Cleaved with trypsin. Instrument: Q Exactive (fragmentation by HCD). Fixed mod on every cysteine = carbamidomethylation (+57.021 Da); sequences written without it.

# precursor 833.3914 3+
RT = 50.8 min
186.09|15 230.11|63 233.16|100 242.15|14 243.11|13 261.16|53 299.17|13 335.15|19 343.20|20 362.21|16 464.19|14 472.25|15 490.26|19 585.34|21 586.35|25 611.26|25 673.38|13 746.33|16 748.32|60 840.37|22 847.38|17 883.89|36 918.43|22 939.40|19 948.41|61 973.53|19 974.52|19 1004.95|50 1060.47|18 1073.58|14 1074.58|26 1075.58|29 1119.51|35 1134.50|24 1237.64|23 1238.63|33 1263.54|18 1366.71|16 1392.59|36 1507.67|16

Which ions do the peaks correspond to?
y2+ +CR 335.15, y3+ +E 464.19, y4+ +F 611.26, y5+ +H 748.32, y6+ +V 847.38, y7+ +A 918.43, y9+ +SE 1134.50, y10+ +E 1263.54, y11+ +E 1392.59, y12++ +V 746.33, y14++ +ST 840.37, y15++ +S 883.89, y16++ +E 948.41, y17++ +I 1004.95, y19++ +TQ 1119.51, b2+ +FI 261.16, b3+ +T 362.21, b4+ +Q 490.26, y16-H2O++ 939.40, y18-NH3++ 1060.47, b4-H2O+ 472.25, b5-H2O+ 585.34, a2+ 233.16, internal-TQ 230.11, internal-QI 242.15, internal-ITQ 343.20

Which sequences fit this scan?
FITQIESSTVEESEAVHFECR
How sure: confident, 99%

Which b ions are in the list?
b2, b3 and b4.

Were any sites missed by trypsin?
No missed sites.

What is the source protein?
Titin (PSYICH_LOCUS13344, A0A9P0D1M7), residues 3793 to 3813.

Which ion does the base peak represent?
m/z 233.16 corresponds to a2+, i.e. the first 2 residues (FI), charge 1+, minus CO.